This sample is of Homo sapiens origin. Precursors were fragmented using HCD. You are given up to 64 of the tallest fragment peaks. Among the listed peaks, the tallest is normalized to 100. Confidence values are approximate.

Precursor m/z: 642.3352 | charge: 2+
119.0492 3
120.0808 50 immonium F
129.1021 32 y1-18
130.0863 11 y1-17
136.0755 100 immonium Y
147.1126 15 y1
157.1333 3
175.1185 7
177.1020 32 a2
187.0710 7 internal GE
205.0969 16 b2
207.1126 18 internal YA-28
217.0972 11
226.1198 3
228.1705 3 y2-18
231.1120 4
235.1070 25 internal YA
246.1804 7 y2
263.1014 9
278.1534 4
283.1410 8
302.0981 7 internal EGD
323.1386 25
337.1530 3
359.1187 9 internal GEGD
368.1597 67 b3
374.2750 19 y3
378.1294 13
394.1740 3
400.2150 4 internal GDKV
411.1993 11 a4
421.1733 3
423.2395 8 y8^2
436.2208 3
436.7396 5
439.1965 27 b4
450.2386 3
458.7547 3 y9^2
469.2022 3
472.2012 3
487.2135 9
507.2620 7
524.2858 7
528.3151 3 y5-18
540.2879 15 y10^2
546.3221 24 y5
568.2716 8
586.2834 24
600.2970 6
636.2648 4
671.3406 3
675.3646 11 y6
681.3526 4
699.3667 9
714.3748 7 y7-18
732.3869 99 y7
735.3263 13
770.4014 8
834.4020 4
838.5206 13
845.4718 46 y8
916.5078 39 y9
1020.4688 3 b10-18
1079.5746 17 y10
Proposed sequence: GFYALGEGDKVK [confident]
Mods: none; Chemical formula: C59H90N14O18; Precursor error: +0.1 ppm; Intensity explained: 76%; Species: Homo sapiens; Precursor neutral mass: 1282.656 Da; Residues the ladder does not order: G1-F2, G8-D9